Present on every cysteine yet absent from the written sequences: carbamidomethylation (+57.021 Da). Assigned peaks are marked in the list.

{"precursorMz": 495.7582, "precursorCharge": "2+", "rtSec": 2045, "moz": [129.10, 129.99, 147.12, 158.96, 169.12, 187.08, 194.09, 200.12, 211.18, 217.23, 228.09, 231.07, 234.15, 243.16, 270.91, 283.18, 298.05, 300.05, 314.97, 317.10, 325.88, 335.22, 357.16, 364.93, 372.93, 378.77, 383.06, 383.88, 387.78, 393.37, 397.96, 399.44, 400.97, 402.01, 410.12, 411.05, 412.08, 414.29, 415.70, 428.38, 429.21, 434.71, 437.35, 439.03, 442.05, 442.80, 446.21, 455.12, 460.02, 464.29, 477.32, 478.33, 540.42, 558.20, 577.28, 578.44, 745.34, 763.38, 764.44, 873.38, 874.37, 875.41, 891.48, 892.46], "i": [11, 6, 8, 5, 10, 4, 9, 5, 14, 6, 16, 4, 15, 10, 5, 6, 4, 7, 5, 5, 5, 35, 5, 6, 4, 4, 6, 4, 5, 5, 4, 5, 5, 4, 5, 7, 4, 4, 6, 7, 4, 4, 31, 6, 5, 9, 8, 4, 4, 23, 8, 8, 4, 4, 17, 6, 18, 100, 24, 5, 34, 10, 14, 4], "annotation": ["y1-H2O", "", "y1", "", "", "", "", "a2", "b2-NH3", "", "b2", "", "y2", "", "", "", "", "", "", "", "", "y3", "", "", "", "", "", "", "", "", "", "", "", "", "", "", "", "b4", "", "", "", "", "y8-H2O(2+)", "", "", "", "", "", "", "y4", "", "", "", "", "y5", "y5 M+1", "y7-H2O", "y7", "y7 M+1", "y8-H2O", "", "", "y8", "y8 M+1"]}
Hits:
1. VQGELETSK (99%)
Mods: none
Formula: C41H71N11O17
Monoisotopic mass: 989.5029 Da
Mass error: -1.1 ppm
Explained intensity: 55%
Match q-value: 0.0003
Protein's organism: Solanum lycopersicum

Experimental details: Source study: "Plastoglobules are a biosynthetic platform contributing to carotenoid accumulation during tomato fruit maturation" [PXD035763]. Biological source: Solanum lycopersicum. Plastoglobules were isolated from chloroplasts of mature green tomato fruit and chromoplasts of ripe red fruit. Their proteomes were compared to test whether chromoplast plastoglobules act as a carotenoid biosynthesis platform. Two independent biological replicates were analysed per plastid type. Recorded for this sample: strain: Micro-Tom; material: fruit plastoglobules. Digestion: trypsin. The instrument was Orbitrap Exploris 480. Fragment masses are of low resolution, good to about 0.5 m/z.